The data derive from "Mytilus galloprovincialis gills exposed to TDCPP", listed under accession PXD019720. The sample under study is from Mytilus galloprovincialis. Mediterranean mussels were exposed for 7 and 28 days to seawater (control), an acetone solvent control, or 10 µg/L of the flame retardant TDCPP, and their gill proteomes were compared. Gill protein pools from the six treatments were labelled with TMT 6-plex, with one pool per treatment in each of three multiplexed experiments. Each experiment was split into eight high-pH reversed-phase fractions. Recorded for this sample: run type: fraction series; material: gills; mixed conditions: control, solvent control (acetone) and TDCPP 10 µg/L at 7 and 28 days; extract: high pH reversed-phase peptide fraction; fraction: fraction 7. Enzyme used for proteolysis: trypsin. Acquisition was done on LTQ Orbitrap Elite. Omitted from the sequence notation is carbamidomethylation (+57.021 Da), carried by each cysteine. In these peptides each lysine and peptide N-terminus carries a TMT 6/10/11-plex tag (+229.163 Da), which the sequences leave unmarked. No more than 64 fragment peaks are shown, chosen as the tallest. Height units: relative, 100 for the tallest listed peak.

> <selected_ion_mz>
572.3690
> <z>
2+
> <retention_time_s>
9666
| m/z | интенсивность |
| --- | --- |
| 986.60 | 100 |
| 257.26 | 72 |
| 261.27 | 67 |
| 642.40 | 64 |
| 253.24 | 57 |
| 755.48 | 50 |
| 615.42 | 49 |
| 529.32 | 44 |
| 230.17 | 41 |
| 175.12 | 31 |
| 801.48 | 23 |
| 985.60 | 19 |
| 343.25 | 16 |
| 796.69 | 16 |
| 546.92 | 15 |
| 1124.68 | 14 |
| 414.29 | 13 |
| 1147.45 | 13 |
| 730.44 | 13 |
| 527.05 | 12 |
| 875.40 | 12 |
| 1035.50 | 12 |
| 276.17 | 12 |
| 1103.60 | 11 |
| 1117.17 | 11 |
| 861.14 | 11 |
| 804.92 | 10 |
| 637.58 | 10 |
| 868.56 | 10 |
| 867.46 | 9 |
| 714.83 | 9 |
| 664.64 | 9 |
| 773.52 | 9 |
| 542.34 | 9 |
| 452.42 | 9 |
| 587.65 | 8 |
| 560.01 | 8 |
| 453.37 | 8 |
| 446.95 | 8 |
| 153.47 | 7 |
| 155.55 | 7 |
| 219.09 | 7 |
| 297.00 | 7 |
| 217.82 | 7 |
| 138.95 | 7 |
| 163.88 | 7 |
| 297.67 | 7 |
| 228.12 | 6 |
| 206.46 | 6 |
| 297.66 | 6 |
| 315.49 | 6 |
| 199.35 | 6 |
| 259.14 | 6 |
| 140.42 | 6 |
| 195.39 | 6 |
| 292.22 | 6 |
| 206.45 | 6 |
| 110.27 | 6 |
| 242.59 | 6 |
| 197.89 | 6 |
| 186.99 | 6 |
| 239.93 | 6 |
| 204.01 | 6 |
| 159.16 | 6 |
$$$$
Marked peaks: y1 175.12, y2 276.17, y5 615.42, y6 730.44, y7 801.48, b1 343.25, b2 414.29, b3 529.32, b4 642.40, b5 755.48, b6 868.56, y2-NH3 259.14, whole tag 230.17
Leading candidate: LADLLLTR
Est. probability: 0.99
Monoisotopic mass: 1142.7226 Da
Bonds covered: 7 of 7
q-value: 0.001
From protein: Delta-1-pyrroline-5-carboxylate synthase (MGAL_10B091555, A0A8B6DT57)
Protein positions: 393-400
Species: Mytilus galloprovincialis